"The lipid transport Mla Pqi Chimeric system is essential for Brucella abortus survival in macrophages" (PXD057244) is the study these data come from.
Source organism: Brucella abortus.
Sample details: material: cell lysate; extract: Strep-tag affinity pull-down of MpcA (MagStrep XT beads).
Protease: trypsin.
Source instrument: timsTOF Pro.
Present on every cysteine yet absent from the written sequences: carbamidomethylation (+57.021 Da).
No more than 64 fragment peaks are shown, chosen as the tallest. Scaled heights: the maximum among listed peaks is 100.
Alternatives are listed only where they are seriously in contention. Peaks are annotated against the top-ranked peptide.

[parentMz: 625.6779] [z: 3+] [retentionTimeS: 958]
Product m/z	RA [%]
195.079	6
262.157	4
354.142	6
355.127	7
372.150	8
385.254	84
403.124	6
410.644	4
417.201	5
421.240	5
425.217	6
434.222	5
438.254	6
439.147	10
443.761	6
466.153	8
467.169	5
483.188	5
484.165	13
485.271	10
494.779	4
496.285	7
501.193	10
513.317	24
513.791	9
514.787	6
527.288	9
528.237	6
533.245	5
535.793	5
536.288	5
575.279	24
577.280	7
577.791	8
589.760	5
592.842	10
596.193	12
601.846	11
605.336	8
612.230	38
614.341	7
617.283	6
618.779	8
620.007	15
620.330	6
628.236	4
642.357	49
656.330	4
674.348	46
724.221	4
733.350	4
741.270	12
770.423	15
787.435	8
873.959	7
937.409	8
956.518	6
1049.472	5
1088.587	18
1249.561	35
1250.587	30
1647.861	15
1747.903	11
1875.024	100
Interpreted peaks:
* 575.279 = y6
* 674.348 = y7
* 787.435 = y8
* 1647.861 = y16
* 873.959 = y17^2
* 443.761 = b8^2
* 1088.587 = b10
* 656.330 = y7-H2O
* 485.271 = b9-H2O^2
* 535.793 = b10-H2O^2
* 536.288 = b10-NH3^2
* 642.357 = b12-NH3^2
* 620.007 = precursor-NH3^3
* 1875.024 = precursor
Ranked matches:
  KVSISKENTTIVDGAGQK, probability 90%
Mods: none; Matched intensity: 37%; Bond coverage: 6 of 17; Protein match: Chaperonin GroEL (groEL, P0CB35); Order not shown by the fragments: S3-N8, D13-K18